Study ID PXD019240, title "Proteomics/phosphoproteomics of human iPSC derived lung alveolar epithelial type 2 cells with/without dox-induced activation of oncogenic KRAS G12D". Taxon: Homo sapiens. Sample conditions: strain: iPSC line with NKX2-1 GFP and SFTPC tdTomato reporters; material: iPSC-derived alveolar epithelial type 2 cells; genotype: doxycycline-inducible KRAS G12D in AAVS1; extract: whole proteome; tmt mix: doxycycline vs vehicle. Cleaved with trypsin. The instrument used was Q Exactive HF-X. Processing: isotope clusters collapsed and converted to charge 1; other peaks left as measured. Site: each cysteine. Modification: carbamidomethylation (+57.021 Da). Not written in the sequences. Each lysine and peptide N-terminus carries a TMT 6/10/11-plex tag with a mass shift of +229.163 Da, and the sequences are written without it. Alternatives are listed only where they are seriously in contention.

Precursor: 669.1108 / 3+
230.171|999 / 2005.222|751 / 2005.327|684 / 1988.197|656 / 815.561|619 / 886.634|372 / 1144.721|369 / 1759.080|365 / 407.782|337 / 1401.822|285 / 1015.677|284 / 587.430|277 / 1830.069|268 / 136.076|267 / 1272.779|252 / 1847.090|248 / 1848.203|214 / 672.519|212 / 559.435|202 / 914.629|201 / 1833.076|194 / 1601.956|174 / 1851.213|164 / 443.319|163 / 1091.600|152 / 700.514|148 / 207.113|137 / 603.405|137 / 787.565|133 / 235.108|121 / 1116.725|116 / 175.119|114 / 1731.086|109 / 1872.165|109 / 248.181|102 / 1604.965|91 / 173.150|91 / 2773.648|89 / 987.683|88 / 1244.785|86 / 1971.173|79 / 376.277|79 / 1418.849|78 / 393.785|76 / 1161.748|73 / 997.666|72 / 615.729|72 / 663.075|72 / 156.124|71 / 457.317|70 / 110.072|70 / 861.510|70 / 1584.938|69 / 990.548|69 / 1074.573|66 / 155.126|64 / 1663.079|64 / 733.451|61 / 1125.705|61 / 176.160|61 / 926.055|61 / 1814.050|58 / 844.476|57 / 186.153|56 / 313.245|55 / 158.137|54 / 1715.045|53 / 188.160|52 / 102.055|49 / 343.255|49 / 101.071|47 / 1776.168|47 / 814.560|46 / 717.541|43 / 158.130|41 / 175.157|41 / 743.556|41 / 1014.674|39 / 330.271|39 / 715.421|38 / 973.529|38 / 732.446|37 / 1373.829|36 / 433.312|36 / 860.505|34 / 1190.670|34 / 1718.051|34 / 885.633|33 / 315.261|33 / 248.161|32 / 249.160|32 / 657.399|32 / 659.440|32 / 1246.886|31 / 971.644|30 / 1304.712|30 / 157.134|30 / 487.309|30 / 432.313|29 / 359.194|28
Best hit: LSLSEGKVKK
Match confidence: 55%
Close rivals: KLSLSEGKVK, probability 35%
More than one sequence is compatible with the scan.
Precursor neutral mass: 2004.311 Da
What each peak is, taking the likeliest candidate:
| m/z | ion |
|---|---|
| 230.171 | cleaved tag |
| 2005.327 | prec |
| 376.277 | y1 |
| 1663.079 | y9 |
| 102.055 | E immonium |
| 343.255 | b1 |
| 315.261 | a1 |
| 1246.886 | y5 |